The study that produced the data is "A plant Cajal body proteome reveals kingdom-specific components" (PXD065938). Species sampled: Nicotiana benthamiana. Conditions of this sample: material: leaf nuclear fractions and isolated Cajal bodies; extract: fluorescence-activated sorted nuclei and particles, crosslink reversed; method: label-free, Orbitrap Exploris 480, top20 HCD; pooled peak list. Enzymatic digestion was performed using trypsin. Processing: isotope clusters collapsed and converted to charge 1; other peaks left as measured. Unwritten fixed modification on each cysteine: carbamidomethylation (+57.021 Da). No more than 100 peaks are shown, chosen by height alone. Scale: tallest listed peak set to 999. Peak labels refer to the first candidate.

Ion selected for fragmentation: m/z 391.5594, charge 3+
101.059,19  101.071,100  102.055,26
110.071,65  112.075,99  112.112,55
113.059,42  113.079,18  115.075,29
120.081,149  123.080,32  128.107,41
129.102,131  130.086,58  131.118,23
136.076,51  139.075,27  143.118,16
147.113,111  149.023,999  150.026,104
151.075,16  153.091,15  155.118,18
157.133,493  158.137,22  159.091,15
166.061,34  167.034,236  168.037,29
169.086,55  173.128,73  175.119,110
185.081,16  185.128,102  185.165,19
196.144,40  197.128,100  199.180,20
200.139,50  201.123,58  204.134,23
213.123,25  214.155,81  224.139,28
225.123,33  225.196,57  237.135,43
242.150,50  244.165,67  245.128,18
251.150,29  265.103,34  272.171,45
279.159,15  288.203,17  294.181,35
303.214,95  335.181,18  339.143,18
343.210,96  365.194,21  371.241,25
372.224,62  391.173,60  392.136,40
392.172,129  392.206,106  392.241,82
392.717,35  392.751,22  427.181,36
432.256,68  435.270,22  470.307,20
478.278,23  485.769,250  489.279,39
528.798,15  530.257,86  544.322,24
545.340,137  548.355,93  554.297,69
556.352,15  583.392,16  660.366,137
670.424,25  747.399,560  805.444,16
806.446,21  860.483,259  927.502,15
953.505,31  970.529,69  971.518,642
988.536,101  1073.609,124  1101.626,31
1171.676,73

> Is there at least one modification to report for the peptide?
No modification to report.

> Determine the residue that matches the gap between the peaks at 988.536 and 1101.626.
The difference is 113.090, which corresponds to leucine or isoleucine (L/I), residue mass 113.084.

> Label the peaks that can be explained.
[(175.119, "y1 +R"), (303.214, "y2 +K"), (432.256, "y3 +E"), (545.340, "y4 +L"), (660.366, "y5 +D"), (747.399, "y6 +S"), (860.483, "y7 +L"), (988.536, "y8 +Q"), (1101.626, "y9 +L"), (185.128, "b2 +AL"), (365.194, "y6-H2O^2+"), (970.529, "y8-H2O"), (971.518, "y8-NH3"), (485.769, "y8-H2O^2+"), (157.133, "a2"), (173.128, "int(LS-CO)"), (201.123, "int(LS)"), (214.155, "int(LQ-CO)"), (242.150, "int(LQ)"), (101.071, "Imm-Q"), (102.055, "Imm-E"), (158.137, "a2 isotope")]

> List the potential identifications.
ALQLSDLEKR
Match confidence: 99%